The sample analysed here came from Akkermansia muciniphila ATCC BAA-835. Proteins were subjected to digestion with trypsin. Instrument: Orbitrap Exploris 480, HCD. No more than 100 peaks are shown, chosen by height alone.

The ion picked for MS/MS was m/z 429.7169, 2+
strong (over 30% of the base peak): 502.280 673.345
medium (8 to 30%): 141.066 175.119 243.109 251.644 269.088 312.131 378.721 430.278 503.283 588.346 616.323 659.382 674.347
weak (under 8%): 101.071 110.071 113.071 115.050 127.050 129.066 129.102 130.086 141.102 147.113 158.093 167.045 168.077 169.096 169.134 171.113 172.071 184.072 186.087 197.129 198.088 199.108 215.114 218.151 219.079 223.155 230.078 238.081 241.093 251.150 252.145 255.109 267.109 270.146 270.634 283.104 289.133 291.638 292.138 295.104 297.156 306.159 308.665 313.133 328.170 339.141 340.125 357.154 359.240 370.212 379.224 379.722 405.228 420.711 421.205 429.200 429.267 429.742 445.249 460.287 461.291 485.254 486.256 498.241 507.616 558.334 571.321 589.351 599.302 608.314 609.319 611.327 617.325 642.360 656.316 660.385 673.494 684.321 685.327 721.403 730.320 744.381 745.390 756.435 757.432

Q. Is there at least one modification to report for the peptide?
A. The answer is no.

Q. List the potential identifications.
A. GGAGNPVMR (0.99)

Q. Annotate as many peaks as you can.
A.
101.071 internal GA-CO
115.050 b2
129.066 internal GA
158.093 a3
168.077 b3-H2O
169.134 internal PV-CO
172.071 internal GN
175.119 y1
186.087 b3
197.129 internal PV
215.114 a4
243.109 b4
251.644 y4++
252.145 y4++ isotope
289.133 y2-NH3
306.159 y2
308.665 y5++
328.170 internal PVM
339.141 b5-H2O
340.125 b5-NH3
357.154 b5
405.228 y3
420.711 parent-H2O++
421.205 parent-NH3++
485.254 y4-NH3
486.256 y4-NH3 isotope
502.280 y4
503.283 y4 isotope
599.302 y5-NH3
616.323 y5
617.325 y5 isotope
656.316 y6-NH3
673.345 y6
674.347 y6 isotope
744.381 y7
745.390 y7 isotope
Likely also present: TPAQTALR [z=2] - b2 199.108, b3 270.146, y3 359.240, y4 460.287, y5 588.346, y6 659.382, y7 756.435